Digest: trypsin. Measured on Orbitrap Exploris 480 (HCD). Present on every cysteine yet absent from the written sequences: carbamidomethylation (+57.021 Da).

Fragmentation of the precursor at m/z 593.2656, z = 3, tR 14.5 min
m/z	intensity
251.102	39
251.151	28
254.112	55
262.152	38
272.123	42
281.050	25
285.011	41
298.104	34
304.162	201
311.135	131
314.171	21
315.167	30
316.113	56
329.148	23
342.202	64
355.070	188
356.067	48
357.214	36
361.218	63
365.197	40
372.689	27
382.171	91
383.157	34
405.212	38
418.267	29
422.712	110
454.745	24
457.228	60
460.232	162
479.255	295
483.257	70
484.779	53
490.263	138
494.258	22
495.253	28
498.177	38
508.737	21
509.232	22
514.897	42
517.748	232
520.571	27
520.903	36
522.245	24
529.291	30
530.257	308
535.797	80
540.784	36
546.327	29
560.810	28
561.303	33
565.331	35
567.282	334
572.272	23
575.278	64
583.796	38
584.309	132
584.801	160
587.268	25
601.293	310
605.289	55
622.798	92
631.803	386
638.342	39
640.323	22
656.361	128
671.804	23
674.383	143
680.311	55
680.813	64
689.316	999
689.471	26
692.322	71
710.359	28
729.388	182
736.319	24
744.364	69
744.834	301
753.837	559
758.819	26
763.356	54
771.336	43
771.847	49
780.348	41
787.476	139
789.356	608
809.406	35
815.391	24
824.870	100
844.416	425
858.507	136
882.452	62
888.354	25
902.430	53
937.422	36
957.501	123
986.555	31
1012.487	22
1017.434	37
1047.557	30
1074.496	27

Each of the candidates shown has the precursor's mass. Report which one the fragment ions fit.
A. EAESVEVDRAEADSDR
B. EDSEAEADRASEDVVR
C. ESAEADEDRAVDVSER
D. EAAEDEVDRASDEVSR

D (EAAEDEVDRASDEVSR). b and y ions that find a matching peak: 4 for A, 1 for B, 4 for C and 16 for D.

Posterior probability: 99%
Peak labels: 262.152 is y2; 361.218 is y3; 490.263 is y4; 605.289 is y5; 692.322 is y6; 763.356 is y7; 460.232 is y8^2; 517.748 is y9^2; 567.282 is y10^2; 631.803 is y11^2; 689.316 is y12^2; 753.837 is y13^2; 789.356 is y14^2; 824.870 is y15^2; 272.123 is b3; 758.819 is b14^2; 902.430 is y8-NH3; 508.737 is y9-H2O^2; 509.232 is y9-NH3^2; 622.798 is y11-H2O^2; 680.311 is y12-H2O^2; 744.834 is y13-H2O^2; 780.348 is y14-H2O^2; 254.112 is b3-H2O; 383.157 is b4-H2O; 498.177 is b5-H2O; 587.268 is p-H2O^3; 298.104 is int AED-H2O; 316.113 is int AED; 680.813 is y12-H2O^2 13C